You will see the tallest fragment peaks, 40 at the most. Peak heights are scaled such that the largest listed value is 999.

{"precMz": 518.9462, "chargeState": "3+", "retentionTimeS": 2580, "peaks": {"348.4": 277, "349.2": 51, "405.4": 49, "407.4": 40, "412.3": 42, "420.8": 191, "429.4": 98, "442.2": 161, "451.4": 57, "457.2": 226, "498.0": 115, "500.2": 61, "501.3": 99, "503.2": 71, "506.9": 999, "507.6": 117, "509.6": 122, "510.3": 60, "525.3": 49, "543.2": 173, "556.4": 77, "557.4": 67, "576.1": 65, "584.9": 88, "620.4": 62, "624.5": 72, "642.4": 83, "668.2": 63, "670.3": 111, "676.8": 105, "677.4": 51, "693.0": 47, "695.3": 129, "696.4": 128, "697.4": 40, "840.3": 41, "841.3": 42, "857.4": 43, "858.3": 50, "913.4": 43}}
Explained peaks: 442.2 y4; 670.3 y6 +NN; 913.4 y9 +N(deam)GA; 457.2 y9++; 506.9 y10++ +V; 584.9 y12++ +GV; 620.4 y13++ +A; 676.8 y14++ +L; 543.2 b6; 642.4 b7 +V; 500.2 b11++; 525.3 b6-H2O
Candidate: TTLAGVVN(deam)GANNPGIR
Match probability: 0.90
Alternatives: n/a
Formula: C65H111N21O23
Theoretical neutral mass: 1553.8162 Da
Precursor error: +0.4 ppm
Explained intensity: 48%
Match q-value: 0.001
Stretches of unproven order: G5-V6, N8-A10, P13-R16

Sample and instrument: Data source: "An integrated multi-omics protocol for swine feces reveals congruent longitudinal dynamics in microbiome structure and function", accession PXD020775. The biological material was derived from Sus scrofa domesticus. Cryogenic homogenization of feces; TRIzol protein extraction; SDS-PAGE, lane cut into 10 slices, in-gel trypsin digestion; nanoLC C18 100 min gradient on LTQ Orbitrap Velos, data-dependent top-20 CID in ion trap. Experimental condition: strain: German landrace; material: feces; health: healthy; time: day 30; extract: TRIzol protein extract, in-gel tryptic digest; fraction: gel slice 05. The proteins had been digested by trypsin. MS2 spectra: CID, acquired on LTQ Orbitrap Velos. MS2 resolution: low (0.5 m/z tolerance).